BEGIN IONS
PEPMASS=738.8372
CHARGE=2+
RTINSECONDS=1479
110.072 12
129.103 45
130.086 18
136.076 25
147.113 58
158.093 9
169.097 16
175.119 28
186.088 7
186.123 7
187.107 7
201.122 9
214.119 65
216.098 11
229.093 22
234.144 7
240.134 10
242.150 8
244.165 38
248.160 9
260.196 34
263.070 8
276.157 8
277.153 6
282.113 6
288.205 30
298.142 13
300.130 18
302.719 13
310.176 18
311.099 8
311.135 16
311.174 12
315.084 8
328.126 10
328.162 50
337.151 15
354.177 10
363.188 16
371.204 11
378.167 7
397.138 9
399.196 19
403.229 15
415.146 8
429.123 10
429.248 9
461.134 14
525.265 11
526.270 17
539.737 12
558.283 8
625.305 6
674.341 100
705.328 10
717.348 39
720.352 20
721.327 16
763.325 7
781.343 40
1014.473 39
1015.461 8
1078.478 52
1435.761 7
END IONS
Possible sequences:
#1 VNNAPAEPM(ox)DTSSK (90%)
Mods: oxidation on M9
Formula: C59H97N17O25S
Theoretical neutral mass: 1475.6562 Da
Mass error: +2.5 ppm
Matched intensity: 41%
Backbone bonds with an ion: 6 of 13
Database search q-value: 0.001
Protein's organism: Caenorhabditis elegans
Stretches of unproven order: V1-N2, P5-E7, P8-S12
What each peak is:
- 129.103: y_1-H2O+
- 130.086: y_1-NH3+
- 147.113: y_1+
- 186.123: a_2+
- 214.119: b_2+
- 234.144: y_2+
- 240.134: int(APA)
- 298.142: int(PAE)
- 300.130: int(NNA)
- 311.135: b_3-NH3+
- 328.162: b_3+
- 354.177: int(NAPA)
- 371.204: a_4+
- 399.196: b_4+
- 539.737: y_10++
- 763.325: y_7-H2O+
- 781.343: y_7+
- 1014.473: y_10-CH4SO+
- 1078.478: y_10+

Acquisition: The study covers Caenorhabditis elegans and Homo sapiens. Cleaved with trypsin. Spectra from Q Exactive HF, fragmentation method HCD.